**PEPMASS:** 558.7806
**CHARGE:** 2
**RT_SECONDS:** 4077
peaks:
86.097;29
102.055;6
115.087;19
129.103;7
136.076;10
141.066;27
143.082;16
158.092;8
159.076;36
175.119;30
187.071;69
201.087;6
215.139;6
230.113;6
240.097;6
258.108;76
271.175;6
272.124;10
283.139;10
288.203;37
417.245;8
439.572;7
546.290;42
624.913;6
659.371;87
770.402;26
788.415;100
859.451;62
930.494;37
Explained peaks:
175.12,y1
288.20,y2
417.25,y3
546.29,y4
659.37,y5
788.42,y6
859.45,y7
930.49,y8
187.07,b2
258.11,b3
158.09,y1-NH3
271.18,y2-NH3
770.40,y6-H2O
240.10,b3-H2O
159.08,a2
230.11,a3
115.09,AA-CO internal
143.08,AA internal
201.09,AE internal
272.12,AAE internal
86.10,imm(L/I)
102.06,imm(E)
Candidate peptides:
1. ADAAELEELR (prob. 99%)
Modified residues: none
Formula: C46H77N13O19
Calculated monoisotopic mass: 1115.5459 Da
Error: +0.7 ppm
Bonds covered: 8 of 9
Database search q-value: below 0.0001
Precursor neutral mass: 1115.547 Da
Residues the ladder does not order: A1-D2

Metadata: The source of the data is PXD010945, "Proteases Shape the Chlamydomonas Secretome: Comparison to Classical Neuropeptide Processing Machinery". Sample origin: Chlamydomonas reinhardtii. The sample: material: soluble secretome of mating gametes; extract: SDS-PAGE gel slice, tryptic digest. The protease used was trypsin. Run on Orbitrap Fusion.